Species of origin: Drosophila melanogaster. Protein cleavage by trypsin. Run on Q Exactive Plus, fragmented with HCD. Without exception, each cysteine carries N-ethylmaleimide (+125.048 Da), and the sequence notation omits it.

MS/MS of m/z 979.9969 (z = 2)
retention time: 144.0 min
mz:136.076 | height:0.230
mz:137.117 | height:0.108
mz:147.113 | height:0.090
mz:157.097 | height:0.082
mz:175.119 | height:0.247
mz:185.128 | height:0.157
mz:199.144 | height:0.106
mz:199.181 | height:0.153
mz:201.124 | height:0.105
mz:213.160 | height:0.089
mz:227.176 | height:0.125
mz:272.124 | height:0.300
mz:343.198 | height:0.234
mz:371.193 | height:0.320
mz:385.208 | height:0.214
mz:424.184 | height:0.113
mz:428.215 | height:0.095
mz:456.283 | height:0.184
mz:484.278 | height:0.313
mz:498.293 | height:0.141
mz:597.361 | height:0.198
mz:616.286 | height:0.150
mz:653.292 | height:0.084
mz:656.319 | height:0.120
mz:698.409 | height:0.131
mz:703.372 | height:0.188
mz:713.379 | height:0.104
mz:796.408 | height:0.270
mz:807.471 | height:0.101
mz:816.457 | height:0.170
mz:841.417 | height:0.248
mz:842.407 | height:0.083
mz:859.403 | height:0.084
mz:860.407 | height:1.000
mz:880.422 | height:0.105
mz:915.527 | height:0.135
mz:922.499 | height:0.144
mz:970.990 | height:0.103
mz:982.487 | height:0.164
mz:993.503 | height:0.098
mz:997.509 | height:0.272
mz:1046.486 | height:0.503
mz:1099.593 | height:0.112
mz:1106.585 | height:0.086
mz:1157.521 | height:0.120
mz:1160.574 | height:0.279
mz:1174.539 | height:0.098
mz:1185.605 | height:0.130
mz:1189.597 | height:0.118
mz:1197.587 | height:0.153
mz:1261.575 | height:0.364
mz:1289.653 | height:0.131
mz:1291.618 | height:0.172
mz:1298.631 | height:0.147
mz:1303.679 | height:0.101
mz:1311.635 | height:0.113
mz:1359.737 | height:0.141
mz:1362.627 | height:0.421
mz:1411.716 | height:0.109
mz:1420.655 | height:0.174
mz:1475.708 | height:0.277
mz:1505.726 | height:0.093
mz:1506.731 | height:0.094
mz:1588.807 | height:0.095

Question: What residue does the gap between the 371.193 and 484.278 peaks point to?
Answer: That is a gap of 113.085, so it matches leucine or isoleucine (L/I) (residue mass 113.084).

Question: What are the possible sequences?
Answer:
  GVDVLLTSQWPFGM[Oxidation]QEK[Label:13C(6)15N(2)] 0.99

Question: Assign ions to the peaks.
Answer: 616.29 -> y5, 860.41 -> y7, 1046.49 -> y8, 1174.54 -> y9, 1261.58 -> y10, 1362.63 -> y11, 1475.71 -> y12, 1588.81 -> y13, 157.10 -> b2, 272.12 -> b3, 371.19 -> b4, 484.28 -> b5, 597.36 -> b6, 698.41 -> b7, 137.12 -> y1-H2O, 796.41 -> y7-CH4SO, 982.49 -> y8-CH4SO, 1157.52 -> y9-NH3, 1298.63 -> y11-CH4SO, 1411.72 -> y12-CH4SO, 343.20 -> a4, 456.28 -> a5, 970.99 -> prec-H2O^2, 199.18 -> int LL-CO, 213.16 -> int VL, 227.18 -> int LL